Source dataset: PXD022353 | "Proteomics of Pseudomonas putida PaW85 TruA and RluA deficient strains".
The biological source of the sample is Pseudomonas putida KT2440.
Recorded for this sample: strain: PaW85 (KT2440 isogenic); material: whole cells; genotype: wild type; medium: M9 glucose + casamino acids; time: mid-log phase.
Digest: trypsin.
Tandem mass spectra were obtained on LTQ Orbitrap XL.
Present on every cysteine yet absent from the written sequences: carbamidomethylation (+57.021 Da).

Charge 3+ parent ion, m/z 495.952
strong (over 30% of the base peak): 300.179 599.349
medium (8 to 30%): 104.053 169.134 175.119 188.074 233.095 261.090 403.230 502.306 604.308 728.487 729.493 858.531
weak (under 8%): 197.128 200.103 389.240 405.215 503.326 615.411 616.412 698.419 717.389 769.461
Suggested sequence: AQAAYVLAVPVIDR, very high, 99%
Formula: C68H112N18O19 | Calculated monoisotopic mass: 1484.8351 Da | Matched intensity: 56% | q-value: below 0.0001 | Protein's organism: Pseudomonas putida | Order taken from the database: A1-Q2, A3-V6, P10-V11, I12-D13
Explained peaks: 175.12: y1, 403.23: y3, 599.35: y5, 300.18: y5(2+), 698.42: y6, 769.46: y7, 200.10: b2, 604.31: b6, 717.39: b7, 169.13: int. VP-CO, 197.13: int. VP, 405.22: int. AAYV